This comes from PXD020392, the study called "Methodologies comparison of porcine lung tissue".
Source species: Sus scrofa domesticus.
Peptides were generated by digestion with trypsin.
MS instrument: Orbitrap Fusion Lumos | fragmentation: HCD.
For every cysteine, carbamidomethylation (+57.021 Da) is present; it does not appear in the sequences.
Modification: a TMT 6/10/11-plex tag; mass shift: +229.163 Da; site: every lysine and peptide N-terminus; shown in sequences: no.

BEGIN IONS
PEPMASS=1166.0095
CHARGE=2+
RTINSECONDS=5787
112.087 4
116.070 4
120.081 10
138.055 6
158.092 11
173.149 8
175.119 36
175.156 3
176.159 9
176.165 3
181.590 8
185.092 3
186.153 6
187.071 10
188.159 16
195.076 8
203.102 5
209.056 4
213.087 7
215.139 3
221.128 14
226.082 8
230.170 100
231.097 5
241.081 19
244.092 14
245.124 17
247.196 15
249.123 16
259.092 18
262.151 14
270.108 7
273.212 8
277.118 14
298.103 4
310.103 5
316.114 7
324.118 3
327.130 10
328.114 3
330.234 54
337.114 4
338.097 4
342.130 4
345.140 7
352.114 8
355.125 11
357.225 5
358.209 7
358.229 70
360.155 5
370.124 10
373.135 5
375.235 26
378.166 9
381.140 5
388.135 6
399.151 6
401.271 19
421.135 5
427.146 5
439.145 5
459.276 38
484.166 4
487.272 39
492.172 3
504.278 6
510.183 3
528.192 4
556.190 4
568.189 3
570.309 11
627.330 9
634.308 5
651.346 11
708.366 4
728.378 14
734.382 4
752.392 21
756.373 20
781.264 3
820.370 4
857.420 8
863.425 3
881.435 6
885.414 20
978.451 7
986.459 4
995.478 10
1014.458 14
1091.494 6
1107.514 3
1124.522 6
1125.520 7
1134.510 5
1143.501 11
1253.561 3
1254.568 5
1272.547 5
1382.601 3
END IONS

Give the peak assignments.
175.119 y1 +R, 262.151 y2 +S, 375.235 y3 +L, 504.278 y4 +E, 651.346 y5 +F, 752.392 y6 +T, 881.435 y7 +E, 995.478 y8 +N, 1124.522 y9 +E, 1253.561 y10 +E, 1382.601 y11 +E, 358.229 b1 +Q, 487.272 b2 +E, 634.308 b3 +M[Oxidation], 820.370 b5 +GE, 158.092 y1-NH3, 245.124 y2-NH3, 357.225 y3-H2O, 358.209 y3-NH3, 734.382 y6-H2O, 863.425 y7-H2O, 978.451 y8-NH3, 570.309 b3-CH4SO, 627.330 b4-CH4SO, 756.373 b5-CH4SO, 885.414 b6-CH4SO, 1014.458 b7-CH4SO, 1143.501 b8-CH4SO, 1272.547 b9-CH4SO, 330.234 a1, 459.276 a2, 298.103 GEE-H2O internal, 316.114 GEE internal, 327.130 NET-H2O internal, 345.140 NET internal, 355.125 EEN-H2O internal, 360.155 ETF-H2O internal, 370.124 EEE-H2O internal, 373.135 EEN internal, 378.166 ETF internal, 388.135 EEE internal, 112.087 imm. R-NH3, 120.081 imm. F, 230.170 tag ion, 1125.520 y9 isotope, 1254.568 y10 isotope

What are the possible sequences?
#1 QEM[Oxidation]GEEEEENETFELSR (confidence 99%)

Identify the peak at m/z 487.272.
mz=487.272; ion=b2; description=the first 2 residues (QE), charge 1+

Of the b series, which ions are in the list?
b1, b2, b3 and b5.

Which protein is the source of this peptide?
Nexilin (NEXN, A0A4X1UPZ9), residues 453 to 469 (not unique: other genes encoding it, 6).

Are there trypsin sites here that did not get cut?
The peptide contains none.